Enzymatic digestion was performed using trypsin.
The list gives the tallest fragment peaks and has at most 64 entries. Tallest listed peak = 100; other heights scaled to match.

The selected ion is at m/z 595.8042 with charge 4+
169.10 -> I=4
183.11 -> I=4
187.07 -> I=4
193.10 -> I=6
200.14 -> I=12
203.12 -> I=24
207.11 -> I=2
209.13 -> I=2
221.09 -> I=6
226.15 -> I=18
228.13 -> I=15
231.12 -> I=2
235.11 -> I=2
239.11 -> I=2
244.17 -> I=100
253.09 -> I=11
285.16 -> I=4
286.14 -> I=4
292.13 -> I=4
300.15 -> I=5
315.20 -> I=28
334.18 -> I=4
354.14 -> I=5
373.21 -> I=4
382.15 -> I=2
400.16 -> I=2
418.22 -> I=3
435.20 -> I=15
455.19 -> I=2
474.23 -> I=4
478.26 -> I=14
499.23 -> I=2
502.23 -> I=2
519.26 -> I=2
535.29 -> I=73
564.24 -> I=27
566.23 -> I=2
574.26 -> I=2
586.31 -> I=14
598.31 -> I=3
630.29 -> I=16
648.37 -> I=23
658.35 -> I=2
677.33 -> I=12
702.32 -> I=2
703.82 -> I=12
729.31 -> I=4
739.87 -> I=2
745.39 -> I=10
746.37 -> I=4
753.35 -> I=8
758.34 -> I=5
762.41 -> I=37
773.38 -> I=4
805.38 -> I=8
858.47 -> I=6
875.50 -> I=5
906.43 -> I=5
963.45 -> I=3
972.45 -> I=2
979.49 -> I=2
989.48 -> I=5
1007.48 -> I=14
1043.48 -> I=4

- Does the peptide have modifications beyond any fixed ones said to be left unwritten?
  No.

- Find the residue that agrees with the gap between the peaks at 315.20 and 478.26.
  That is a gap of 163.06, so it matches tyrosine (Y) (residue mass 163.06).

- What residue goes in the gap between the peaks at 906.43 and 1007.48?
  The two peaks differ by 101.05; this matches threonine (T), residue mass 101.05.

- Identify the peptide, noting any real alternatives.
  RYDELQTTHDFVINLGYAPK
Estimated probability: 0.99

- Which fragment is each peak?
  y2 244.17
y3 315.20
y4 478.26
y5 535.29
y6 648.37
y7 762.41
y8 875.50
b3 435.20
b4 564.24
b5 677.33
b6 805.38
b7 906.43
b8 1007.48
b10^2 630.29
b11^2 703.82
b12^2 753.35
y2-18 226.15
y7-17 745.39
y8-17 858.47
b8-18 989.48
a8 979.49
int(AP) 169.10
int(GY-28) 193.10
int(IN-28) 200.14
int(YA-28) 207.11
int(GY) 221.09
int(IN) 228.13
int(YA) 235.11
int(TH) 239.11
int(HD) 253.09
int(NLG) 285.16
int(GYA) 292.13
int(LGY) 334.18
int(THD) 354.14
int(HDF) 400.16
int(TTHD) 455.19
int(HDFV) 499.23

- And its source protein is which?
  Phosphate acetyltransferase (F7209_07645, A0ABD6HY55, Helicobacter pylori), residues 84 to 103; number of other genes with the same peptide: 2.